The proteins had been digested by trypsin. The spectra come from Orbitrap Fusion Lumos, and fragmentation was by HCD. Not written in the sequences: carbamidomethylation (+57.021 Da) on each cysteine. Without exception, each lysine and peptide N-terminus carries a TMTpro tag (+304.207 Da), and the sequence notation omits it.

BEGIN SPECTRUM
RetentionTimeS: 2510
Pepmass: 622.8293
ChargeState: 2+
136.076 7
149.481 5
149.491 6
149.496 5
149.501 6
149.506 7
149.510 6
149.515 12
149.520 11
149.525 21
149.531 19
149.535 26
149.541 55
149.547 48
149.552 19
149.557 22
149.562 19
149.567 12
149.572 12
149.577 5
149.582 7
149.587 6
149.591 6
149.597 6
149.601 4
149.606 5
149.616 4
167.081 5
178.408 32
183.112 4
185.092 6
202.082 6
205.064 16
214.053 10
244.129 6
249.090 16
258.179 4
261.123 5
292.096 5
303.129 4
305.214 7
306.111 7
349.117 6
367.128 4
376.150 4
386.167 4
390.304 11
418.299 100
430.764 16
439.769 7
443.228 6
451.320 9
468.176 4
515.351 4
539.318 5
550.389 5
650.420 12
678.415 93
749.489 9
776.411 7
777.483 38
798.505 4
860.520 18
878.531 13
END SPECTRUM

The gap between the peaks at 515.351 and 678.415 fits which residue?
The spacing of 163.064 matches tyrosine (Y), whose residue mass is 163.063.

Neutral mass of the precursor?
The value is 1243.644 Da, the product of (m/z − 1.00728) and 2.

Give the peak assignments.
367.13,y4
468.18,y5
418.30,b1
515.35,b2
678.42,b3
777.48,b4
878.53,b5
202.08,y3-H2O
303.13,y4-CH4SO
349.12,y4-H2O
860.52,b5-H2O
390.30,a1
650.42,a3
749.49,a4
292.10,M[+15.9949]GS internal
306.11,TM[+15.9949]G internal
136.08,Y immonium
305.21,tag ion

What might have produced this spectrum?
1) LPYVTM[+15.9949]GSG (99%)

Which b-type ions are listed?
b1, b2, b3, b4 and b5.

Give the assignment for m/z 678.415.
Ion: b3. m/z: 678.415. Corresponds to the first 3 residues (LPY), charge 1+.